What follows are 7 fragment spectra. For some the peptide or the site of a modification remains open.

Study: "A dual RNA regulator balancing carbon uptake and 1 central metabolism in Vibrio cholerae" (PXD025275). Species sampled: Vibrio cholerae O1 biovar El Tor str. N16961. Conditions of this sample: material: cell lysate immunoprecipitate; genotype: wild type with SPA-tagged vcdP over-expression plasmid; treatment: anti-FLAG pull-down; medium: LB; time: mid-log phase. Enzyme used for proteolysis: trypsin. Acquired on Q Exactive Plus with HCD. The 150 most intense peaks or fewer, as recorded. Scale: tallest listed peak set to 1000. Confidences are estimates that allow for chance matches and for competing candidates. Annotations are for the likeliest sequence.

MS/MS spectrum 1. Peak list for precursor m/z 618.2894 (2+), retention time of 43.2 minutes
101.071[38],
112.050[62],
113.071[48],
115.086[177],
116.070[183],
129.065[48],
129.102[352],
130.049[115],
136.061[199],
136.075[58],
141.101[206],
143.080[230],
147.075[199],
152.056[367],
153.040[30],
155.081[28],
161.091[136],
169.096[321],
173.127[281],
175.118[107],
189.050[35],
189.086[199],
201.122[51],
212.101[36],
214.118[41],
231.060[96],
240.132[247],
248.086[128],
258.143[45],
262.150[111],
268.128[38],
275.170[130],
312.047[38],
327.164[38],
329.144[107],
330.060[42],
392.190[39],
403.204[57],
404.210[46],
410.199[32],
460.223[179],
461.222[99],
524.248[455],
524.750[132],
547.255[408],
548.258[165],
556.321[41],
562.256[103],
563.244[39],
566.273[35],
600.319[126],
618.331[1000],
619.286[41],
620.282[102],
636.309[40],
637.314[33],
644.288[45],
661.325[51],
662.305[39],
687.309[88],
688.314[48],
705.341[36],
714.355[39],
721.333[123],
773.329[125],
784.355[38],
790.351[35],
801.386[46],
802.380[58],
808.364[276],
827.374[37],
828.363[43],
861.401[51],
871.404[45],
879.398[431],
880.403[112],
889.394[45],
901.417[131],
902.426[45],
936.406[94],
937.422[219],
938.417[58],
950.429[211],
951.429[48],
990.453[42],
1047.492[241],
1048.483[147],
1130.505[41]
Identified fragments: 101.071 -> imm Q, 129.065 -> y1-H2O+, 130.049 -> y1-NH3+, 147.075 -> y1+, 161.091 -> a2+, 189.086 -> b2+, 240.132 -> internal PAA, 258.143 -> a3+, 268.128 -> b3-H2O+, 275.170 -> y2+, 327.164 -> internal PAAS, 410.199 -> b5-H2O+, 524.248 -> y10++, 524.750 -> y10++ isotope, 620.282 -> y5+, 721.333 -> y6+, 790.351 -> y7-H2O+, 808.364 -> y7+, 879.398 -> y8+, 880.403 -> y8+ isotope, 950.429 -> y9+, 951.429 -> y9+ isotope, 1047.492 -> y10+
Possible identities:
* STPAASTSEEKQ (confidence 99%)
Formula: C49H82N14O23 | Bonds covered: 8 of 11 | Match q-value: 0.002 | Source protein: GTPase (VC_A0048, Q9KNB7)

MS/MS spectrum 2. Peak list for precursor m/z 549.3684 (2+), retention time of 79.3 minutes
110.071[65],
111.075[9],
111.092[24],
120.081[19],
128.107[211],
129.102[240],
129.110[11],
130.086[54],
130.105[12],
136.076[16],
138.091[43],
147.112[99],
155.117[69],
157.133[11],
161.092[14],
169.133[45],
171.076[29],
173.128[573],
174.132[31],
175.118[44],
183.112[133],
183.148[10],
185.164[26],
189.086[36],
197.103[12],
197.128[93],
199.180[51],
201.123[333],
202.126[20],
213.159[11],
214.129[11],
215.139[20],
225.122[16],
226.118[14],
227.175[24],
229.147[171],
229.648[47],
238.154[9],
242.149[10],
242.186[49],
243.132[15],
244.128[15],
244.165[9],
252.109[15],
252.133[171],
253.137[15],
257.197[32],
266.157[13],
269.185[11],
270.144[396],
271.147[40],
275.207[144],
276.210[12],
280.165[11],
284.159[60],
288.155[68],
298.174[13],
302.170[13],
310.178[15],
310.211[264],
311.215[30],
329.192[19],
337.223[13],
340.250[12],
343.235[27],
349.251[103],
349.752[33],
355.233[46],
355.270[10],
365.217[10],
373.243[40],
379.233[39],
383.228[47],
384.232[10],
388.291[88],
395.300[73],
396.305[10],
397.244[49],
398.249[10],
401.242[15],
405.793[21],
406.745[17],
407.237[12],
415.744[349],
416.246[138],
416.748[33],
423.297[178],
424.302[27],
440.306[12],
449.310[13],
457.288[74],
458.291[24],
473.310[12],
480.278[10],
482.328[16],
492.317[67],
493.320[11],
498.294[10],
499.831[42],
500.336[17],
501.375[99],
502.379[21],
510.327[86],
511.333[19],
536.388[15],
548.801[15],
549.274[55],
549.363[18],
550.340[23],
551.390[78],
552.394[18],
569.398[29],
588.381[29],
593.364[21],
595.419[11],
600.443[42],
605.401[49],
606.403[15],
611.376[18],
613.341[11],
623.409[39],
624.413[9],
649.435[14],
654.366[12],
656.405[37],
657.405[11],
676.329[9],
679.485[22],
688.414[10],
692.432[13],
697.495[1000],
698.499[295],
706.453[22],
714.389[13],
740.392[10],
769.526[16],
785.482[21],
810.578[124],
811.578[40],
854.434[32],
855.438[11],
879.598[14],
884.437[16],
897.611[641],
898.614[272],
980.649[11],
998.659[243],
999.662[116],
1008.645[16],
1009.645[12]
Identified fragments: 129.102 -> y1-H2O+, 130.086 -> y1-NH3+, 130.105 -> y1-H2O+ isotope, 147.112 -> y1+, 161.092 -> internal TS-CO, 169.133 -> internal PV-CO, 171.076 -> internal TS-H2O, 173.128 -> a2+, 174.132 -> a2+ isotope, 183.112 -> b2-H2O+, 185.164 -> internal VL-CO, 189.086 -> internal TS, 197.128 -> internal PV, 199.180 -> internal LI-CO, 201.123 -> b2+, 202.126 -> b2+ isotope, 213.159 -> internal VL, 227.175 -> internal LI, 242.186 -> internal IK, 257.197 -> y2-H2O+, 270.144 -> b3-H2O+, 271.147 -> b3-H2O+ isotope, 275.207 -> y2+, 276.210 -> y2+ isotope, 280.165 -> internal SLP-H2O, 284.159 -> internal TSL-H2O, 288.155 -> b3+, 298.174 -> internal SLP, 302.170 -> internal TSL, 310.211 -> internal LPV, 311.215 -> internal LPV isotope, 349.251 -> y6++, 349.752 -> y6++ isotope, 355.270 -> internal LIK, 373.243 -> a4+, 383.228 -> b4-H2O+, 384.232 -> b4-H2O+ isotope, 388.291 -> y3+, 397.244 -> internal SLPV, 398.249 -> internal SLPV isotope, 401.242 -> b4+, 405.793 -> y7++, 423.297 -> internal LPVL, 424.302 -> internal LPVL isotope, 440.306 -> y8-H2O++, 449.310 -> y8++, 480.278 -> b5-H2O+, 498.294 -> b5+, 499.831 -> y9++, 500.336 -> y9++ isotope, 501.375 -> y4+, 502.379 -> y4+ isotope, 549.363 -> p++, 551.390 -> internal PVLIK, 552.394 -> internal PVLIK isotope, 600.443 -> y5+, 692.432 -> b7-H2O+, 697.495 -> y6+, 698.499 -> y6+ isotope, 810.578 -> y7+, 811.578 -> y7+ isotope, 879.598 -> y8-H2O+, 897.611 -> y8+, 898.614 -> y8+ isotope, 980.649 -> y9-H2O+, 998.659 -> y9+, 999.662 -> y9+ isotope
Possible identities:
* VTSLPVLIKK (confidence 99%)
Formula: C52H96N12O13 | Bonds covered: 9 of 9 | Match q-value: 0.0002 | Source protein: Acetyltransferase RfbO, CysE/LacA/LpxA/NodL family (VC_0252, H9L4Q4)

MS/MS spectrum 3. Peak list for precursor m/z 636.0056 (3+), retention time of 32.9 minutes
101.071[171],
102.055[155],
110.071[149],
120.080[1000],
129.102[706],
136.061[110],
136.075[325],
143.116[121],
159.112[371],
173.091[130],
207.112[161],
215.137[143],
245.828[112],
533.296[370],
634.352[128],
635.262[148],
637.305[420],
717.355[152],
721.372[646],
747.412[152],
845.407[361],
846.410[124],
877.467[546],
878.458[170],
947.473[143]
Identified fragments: 101.071 -> imm Q, 173.091 -> b2+, 533.296 -> y5+, 634.352 -> y6+, 717.355 -> b7+, 721.372 -> y7+, 845.407 -> b8+, 846.410 -> b8+ isotope, 877.467 -> y9+
Possible identities:
* ATMKDVAQLAGVSTATVSR (confidence 90%)
Formula: C79H140N24O28S | Bonds covered: 7 of 18 | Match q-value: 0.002 | Source protein: HTH-type transcriptional repressor CytR (VC_2677, Q9KNQ4)

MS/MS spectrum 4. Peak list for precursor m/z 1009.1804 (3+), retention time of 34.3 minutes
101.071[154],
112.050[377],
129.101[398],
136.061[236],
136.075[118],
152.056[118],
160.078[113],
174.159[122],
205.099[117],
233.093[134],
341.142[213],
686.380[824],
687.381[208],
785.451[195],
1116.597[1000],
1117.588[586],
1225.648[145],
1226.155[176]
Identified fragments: 101.071 -> imm Q, 129.101 -> y1-H2O+, 136.075 -> imm Y, 205.099 -> a2+, 233.093 -> b2+, 341.142 -> internal PNE, 686.380 -> y6+, 687.381 -> y6+ isotope, 785.451 -> y7+, 1116.597 -> y10+, 1225.648 -> y23++, 1226.155 -> y23++ isotope
Possible identities:
* MTGQASPLVVSVNDAPNEVPYAVPEANKK (confidence 60%)

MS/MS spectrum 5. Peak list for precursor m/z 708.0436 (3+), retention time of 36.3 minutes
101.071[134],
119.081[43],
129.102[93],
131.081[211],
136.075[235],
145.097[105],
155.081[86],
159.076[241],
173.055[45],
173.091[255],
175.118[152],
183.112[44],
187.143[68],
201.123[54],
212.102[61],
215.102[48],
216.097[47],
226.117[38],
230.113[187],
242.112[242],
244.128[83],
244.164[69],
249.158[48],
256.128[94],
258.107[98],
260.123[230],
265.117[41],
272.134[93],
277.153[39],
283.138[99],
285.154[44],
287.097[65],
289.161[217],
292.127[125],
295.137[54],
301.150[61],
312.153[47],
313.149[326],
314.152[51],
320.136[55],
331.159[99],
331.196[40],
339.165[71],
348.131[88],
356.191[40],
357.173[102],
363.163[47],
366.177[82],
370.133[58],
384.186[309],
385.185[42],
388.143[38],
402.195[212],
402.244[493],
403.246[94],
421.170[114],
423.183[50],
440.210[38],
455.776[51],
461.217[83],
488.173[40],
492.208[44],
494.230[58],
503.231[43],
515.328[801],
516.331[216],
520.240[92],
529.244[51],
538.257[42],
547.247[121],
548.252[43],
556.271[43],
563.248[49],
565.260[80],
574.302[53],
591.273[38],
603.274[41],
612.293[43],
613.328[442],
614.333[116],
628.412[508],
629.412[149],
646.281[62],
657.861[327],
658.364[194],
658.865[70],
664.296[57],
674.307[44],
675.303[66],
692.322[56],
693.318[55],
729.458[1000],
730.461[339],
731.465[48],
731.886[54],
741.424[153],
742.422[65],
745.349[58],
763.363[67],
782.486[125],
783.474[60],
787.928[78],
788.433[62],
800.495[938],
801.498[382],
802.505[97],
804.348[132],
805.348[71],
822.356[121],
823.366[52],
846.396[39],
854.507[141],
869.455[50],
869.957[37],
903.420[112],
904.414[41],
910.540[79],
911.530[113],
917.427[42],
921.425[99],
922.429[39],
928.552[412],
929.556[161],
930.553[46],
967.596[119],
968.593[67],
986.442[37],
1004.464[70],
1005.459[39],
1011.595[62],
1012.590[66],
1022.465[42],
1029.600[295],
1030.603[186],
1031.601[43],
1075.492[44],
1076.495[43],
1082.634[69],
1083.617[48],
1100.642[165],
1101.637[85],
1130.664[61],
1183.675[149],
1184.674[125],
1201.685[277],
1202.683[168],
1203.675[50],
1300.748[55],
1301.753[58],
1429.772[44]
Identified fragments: 101.071 -> imm Q, 131.081 -> a2+, 136.075 -> imm Y, 145.097 -> internal AT-CO, 155.081 -> internal AT-H2O, 159.076 -> b2+, 173.091 -> internal AT, 175.118 -> y1+, 183.112 -> internal VT-H2O, 201.123 -> internal VT, 212.102 -> internal TQ-H2O, 226.117 -> internal ATA-H2O, 230.113 -> internal TQ, 242.112 -> b3-H2O+, 244.128 -> internal ATA, 258.107 -> internal QE, 260.123 -> b3+, 272.134 -> y2-NH3+, 283.138 -> internal ATQ-H2O, 289.161 -> y2+, 292.127 -> internal YQ, 301.150 -> internal ATQ, 313.149 -> b4-H2O+, 314.152 -> b4-H2O+ isotope, 331.159 -> b4+, 339.165 -> internal QEV-H2O, 357.173 -> internal QEV, 363.163 -> internal AYQ, 384.186 -> b5-H2O+, 402.195 -> b5+, 402.244 -> y3+, 403.246 -> y3+ isotope, 421.170 -> internal YQE, 455.776 -> y8-H2O++, 492.208 -> internal AYQE, 515.328 -> y4+, 516.331 -> y4+ isotope, 520.240 -> internal YQEV, 547.247 -> b6-H2O+, 548.252 -> b6-H2O+ isotope, 565.260 -> b6+, 628.412 -> y5+, 629.412 -> y5+ isotope, 675.303 -> b7-H2O+, 729.458 -> y6+, 730.461 -> y6+ isotope, 731.465 -> y6+ 2nd isotope, 782.486 -> y7-H2O+, 783.474 -> y7-NH3+, 800.495 -> y7+, 801.498 -> y7+ isotope, 802.505 -> y7+ 2nd isotope, 804.348 -> b8-H2O+, 805.348 -> b8-H2O+ isotope, 822.356 -> b8+, 823.366 -> b8+ isotope, 903.420 -> b9-H2O+, 910.540 -> y8-H2O+, 911.530 -> y8-NH3+, 921.425 -> b9+, 922.429 -> b9+ isotope, 928.552 -> y8+, 929.556 -> y8+ isotope, 930.553 -> y8+ 2nd isotope, 1004.464 -> b10-H2O+, 1005.459 -> b10-H2O+ isotope, 1011.595 -> y9-H2O+, 1012.590 -> y9-H2O+ isotope, 1022.465 -> b10+, 1029.600 -> y9+, 1030.603 -> y9+ isotope, 1031.601 -> y9+ 2nd isotope, 1075.492 -> b11-H2O+, 1076.495 -> b11-H2O+ isotope, 1082.634 -> y10-H2O+, 1083.617 -> y10-NH3+, 1100.642 -> y10+, 1101.637 -> y10+ isotope, 1183.675 -> y11-H2O+, 1184.674 -> y11-H2O+ isotope, 1201.685 -> y11+, 1202.683 -> y11+ isotope, 1300.748 -> y12+, 1301.753 -> y12+ isotope
Possible identities:
* SATAAYQEVTATQATLLINR (confidence 99%)
Formula: C91H152N26O32 | Bonds covered: 17 of 19 | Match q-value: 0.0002 | Source protein: Rhodanese domain-containing protein (VC_2654, Q9KNS7)

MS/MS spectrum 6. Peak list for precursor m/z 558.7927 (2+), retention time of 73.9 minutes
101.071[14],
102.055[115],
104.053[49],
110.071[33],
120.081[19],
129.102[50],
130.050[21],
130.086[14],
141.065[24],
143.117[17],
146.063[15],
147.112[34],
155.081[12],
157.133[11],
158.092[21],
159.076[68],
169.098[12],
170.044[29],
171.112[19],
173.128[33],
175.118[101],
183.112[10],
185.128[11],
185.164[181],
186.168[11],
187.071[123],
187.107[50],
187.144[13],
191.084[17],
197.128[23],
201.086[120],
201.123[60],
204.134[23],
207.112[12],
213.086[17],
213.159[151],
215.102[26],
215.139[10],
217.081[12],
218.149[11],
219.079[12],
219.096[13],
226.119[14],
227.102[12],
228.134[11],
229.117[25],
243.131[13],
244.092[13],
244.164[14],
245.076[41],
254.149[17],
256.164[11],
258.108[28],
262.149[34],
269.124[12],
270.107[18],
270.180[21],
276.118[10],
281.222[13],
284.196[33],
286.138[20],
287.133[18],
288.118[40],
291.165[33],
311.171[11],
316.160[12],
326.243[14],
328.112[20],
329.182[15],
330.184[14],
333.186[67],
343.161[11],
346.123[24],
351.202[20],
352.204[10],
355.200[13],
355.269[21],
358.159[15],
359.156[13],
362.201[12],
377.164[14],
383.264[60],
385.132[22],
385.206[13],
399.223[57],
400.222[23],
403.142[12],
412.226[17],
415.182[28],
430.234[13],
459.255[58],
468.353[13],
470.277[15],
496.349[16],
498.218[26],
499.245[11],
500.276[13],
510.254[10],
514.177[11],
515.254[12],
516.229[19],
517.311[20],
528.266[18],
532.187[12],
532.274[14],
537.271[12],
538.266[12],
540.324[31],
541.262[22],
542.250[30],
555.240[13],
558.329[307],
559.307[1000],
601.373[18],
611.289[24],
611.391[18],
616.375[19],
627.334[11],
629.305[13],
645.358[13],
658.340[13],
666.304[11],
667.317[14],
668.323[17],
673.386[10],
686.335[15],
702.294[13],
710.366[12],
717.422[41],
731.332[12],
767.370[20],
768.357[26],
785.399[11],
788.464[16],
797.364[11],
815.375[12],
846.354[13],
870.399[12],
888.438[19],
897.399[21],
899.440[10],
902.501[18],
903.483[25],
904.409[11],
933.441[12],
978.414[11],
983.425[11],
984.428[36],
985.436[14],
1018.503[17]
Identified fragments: 102.055 -> imm E, 185.164 -> a2+, 186.168 -> a2+ isotope, 201.086 -> y2-H2O+, 213.159 -> b2+, 219.096 -> y2+, 258.108 -> y3-H2O+, 270.107 -> internal ETG-H2O, 270.180 -> internal VIG, 276.118 -> y3+, 284.196 -> internal IGL, 286.138 -> internal GLD, 288.118 -> internal ETG, 326.243 -> b3+, 328.112 -> internal DET-H2O, 346.123 -> internal DET, 355.269 -> a4+, 358.159 -> internal LDE, 359.156 -> y4-H2O+, 377.164 -> y4+, 383.264 -> b4+, 399.223 -> internal IGLD, 403.142 -> internal DETG, 415.182 -> internal GLDE, 468.353 -> a5+, 496.349 -> b5+
Possible identities:
* IVIGLDETGEA (confidence 98%)
Formula: C48H81N11O19 | Bonds covered: 7 of 10 | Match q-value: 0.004 | Source protein: Ubiquinol-cytochrome c reductase iron-sulfur subunit (VC_0573, Q9KUE8)

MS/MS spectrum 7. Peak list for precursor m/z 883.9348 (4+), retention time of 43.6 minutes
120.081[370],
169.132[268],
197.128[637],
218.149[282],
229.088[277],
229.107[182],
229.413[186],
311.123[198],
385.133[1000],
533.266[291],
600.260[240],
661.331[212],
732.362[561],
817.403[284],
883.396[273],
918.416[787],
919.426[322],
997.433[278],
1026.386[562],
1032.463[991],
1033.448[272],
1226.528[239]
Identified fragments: 120.081 -> imm F, 169.132 -> internal PV-CO, 197.128 -> internal PV, 218.149 -> y2+, 385.133 -> internal PGDD, 533.266 -> y4+, 661.331 -> y5+, 732.362 -> y6+, 918.416 -> y8+, 919.426 -> y8+ isotope, 997.433 -> b8+, 1032.463 -> y9+
Possible identities:
* ELLSEYDFPGDDLPVIQGSALGALNGEAQWEAK (confidence 60%)